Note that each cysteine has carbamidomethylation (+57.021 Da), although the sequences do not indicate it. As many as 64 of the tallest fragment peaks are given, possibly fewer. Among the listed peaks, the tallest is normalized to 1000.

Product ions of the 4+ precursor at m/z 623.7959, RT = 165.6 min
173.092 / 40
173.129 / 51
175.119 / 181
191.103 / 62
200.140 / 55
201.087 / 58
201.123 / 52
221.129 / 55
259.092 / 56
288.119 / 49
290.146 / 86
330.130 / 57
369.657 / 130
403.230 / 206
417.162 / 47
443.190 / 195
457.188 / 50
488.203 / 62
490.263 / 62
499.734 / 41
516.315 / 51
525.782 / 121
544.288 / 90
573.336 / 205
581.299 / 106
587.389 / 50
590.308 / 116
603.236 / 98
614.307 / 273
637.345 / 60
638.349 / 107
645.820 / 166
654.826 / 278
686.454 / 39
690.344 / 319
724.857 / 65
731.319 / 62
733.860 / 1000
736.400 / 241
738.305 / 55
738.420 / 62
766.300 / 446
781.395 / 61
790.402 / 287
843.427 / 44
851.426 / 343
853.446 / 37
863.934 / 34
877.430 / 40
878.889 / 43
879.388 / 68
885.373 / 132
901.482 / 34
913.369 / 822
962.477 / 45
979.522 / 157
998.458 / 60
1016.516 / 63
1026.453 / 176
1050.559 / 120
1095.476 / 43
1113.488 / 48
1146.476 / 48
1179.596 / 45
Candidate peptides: {"DTDRDYFLSAEEAKDYGLIDR": "confident, 99%"}
Modified residues: none; Formula: C108H162N28O40; Intensity explained: 81%; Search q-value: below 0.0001; Stretches of unproven order: D1-D5
Assignments: 173.092 -> int AE-CO | 173.129 -> int LS-CO | 175.119 -> y1 | 200.140 -> int AK | 201.087 -> int AE | 201.123 -> int LS | 259.092 -> int EE | 288.119 -> int SAE | 290.146 -> y2 | 330.130 -> int AEE | 403.230 -> y3 | 417.162 -> int SAEE | 457.188 -> b7²⁺ | 490.263 -> y8²⁺ | 516.315 -> y4 | 525.782 -> y9²⁺ | 573.336 -> y5 | 581.299 -> y10-H2O²⁺ | 590.308 -> y10²⁺ | 603.236 -> b5 | 645.820 -> y11-H2O²⁺ | 654.826 -> y11²⁺ | 690.344 -> y12²⁺ | 724.857 -> y13-H2O²⁺ | 733.860 -> y13²⁺ | 736.400 -> y6 | 738.305 -> a6 | 766.300 -> b6 | 781.395 -> y14-H2O²⁺ | 790.402 -> y14²⁺ | 851.426 -> y7 | 863.934 -> y15²⁺ | 878.889 -> b15²⁺ | 879.388 -> b15²⁺ 13C | 885.373 -> a7 | 913.369 -> b7 | 979.522 -> y8 | 998.458 -> a8 | 1026.453 -> b8 | 1050.559 -> y9 | 1095.476 -> b9-H2O | 1113.488 -> b9 | 1179.596 -> y10

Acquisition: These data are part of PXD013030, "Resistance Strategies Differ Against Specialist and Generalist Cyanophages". The sample: organism: Synechococcus; treatment: cyanophage infection. The digestion used trypsin. Tandem mass spectra were obtained on Q Exactive by means of HCD fragmentation.